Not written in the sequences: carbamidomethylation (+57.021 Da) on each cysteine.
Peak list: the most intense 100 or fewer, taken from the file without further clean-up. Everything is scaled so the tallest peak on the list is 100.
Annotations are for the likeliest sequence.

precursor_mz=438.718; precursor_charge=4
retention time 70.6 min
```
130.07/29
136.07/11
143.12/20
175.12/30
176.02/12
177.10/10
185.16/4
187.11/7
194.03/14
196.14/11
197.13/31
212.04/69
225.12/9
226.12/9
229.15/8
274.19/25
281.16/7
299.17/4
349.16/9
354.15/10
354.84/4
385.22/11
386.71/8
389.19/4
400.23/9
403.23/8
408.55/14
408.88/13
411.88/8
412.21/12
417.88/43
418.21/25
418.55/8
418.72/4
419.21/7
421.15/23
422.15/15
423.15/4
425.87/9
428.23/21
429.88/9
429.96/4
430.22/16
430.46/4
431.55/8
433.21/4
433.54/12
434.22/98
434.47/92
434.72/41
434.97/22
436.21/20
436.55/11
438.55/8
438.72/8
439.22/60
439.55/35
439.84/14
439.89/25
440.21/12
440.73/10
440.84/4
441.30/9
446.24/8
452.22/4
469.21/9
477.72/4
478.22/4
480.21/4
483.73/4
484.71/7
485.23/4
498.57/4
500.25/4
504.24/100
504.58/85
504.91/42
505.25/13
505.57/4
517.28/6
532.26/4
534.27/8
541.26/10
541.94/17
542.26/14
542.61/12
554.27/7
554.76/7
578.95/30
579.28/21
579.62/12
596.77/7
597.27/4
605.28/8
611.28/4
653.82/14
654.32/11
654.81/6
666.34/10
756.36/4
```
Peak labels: -
Matches: not identified

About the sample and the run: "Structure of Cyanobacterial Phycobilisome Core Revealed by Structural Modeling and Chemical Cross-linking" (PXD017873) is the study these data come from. The sample was obtained from Synechocystis sp. PCC 6803 substr. GT-S. Experimental condition: treatment: BS3 chemical cross-linking. The digestion used trypsin. Mass spectrometer used: Q Exactive HF.